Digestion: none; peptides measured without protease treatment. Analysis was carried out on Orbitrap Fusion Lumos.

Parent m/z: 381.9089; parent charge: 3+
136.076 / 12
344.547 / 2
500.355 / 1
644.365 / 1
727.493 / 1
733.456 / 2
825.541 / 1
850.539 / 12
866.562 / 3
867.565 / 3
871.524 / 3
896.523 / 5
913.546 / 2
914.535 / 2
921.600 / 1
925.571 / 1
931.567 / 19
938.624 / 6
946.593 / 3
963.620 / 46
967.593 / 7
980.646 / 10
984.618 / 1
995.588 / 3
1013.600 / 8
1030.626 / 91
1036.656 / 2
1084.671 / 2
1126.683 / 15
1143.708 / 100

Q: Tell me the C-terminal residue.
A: Leucine or isoleucine, L/I.

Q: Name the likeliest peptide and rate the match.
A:
* YPRARLRVL (very high, 99%)

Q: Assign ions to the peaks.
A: 1143.708: precursor | 963.620: y8-NH3 | 136.076: imm. Y | 980.646: y8 | 896.523: b7-NH3 | 995.588: b8-NH3 | 866.562: y7-NH3 | 913.546: b7 | 644.365: b5 | 500.355: y4 | 727.493: y6

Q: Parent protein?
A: Hyaluronan synthase 1 (HAS1, Q92839), residues 123 to 131.

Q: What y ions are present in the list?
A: y4, y6 and y8.